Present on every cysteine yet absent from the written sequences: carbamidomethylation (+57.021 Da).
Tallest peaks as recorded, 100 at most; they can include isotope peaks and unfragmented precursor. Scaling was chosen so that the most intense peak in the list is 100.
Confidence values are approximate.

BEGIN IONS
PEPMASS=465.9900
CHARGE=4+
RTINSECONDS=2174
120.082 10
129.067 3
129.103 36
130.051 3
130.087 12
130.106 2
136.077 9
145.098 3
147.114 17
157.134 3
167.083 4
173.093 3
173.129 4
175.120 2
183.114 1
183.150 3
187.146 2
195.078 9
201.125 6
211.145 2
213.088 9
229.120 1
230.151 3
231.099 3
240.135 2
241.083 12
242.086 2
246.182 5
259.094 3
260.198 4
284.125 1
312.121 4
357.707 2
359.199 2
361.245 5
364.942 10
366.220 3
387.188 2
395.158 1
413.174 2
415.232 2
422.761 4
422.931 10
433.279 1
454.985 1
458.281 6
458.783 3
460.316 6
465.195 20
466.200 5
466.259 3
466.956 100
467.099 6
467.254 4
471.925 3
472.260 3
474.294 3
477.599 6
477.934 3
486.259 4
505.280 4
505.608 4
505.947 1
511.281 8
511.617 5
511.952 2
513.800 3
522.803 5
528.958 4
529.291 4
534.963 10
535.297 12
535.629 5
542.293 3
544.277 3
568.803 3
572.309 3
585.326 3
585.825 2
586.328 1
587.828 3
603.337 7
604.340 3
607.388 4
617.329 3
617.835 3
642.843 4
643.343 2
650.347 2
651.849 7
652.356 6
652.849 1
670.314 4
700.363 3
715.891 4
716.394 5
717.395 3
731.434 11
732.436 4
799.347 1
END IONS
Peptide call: EEATKEEEAIKEEVVK
P(correct): 0.90
Chemical formula: C79H133N19O32
Mass error: -3.0 ppm
Share of listed intensity explained: 43%
Source protein: Cell cycle and apoptosis regulator protein 2 (CCAR2, Q8N163)
Order not shown by the fragments: none
Peak annotations:
ion	m/z
y_1	147.114
y_2	246.182
y_3^2	173.129
y_4	474.294
y_5	603.337
y_6	731.434
y_6^2	366.220
y_7^2	422.761
y_8^2	458.281
y_9^2	522.803
y_11^2	651.849
y_12^2	715.891
y_12^3	477.599
y_13^3	511.281
y_14^3	534.963
b_2	259.094
y_1-H2O	129.103
y_1-NH3	130.087
y_5-H2O	585.326
y_6-NH3^2	357.707
y_9-H2O^2	513.800
y_11-H2O^2	642.843
b_2-H2O	241.083
b_3-H2O	312.121
b_7-H2O	799.347
a_2	231.099
int. KEE	387.188
int. KEEV	486.259
y_1-H2O isotope	130.106
b_2-H2O isotope	242.086
y_8^2 isotope	458.783
y_12^3 isotope	477.934
y_13^3 isotope	511.617
y_13^3 2nd isotope	511.952
y_14^3 isotope	535.297
y_14^3 2nd isotope	535.629
y_5-H2O isotope	586.328
y_5 isotope	604.340
y_11-H2O^2 isotope	643.343
y_11^2 isotope	652.356
y_12^2 isotope	716.394
y_6 isotope	732.436

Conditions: Origin (species): Homo sapiens. Peptides were produced with trypsin as the protease. Fragmentation by HCD.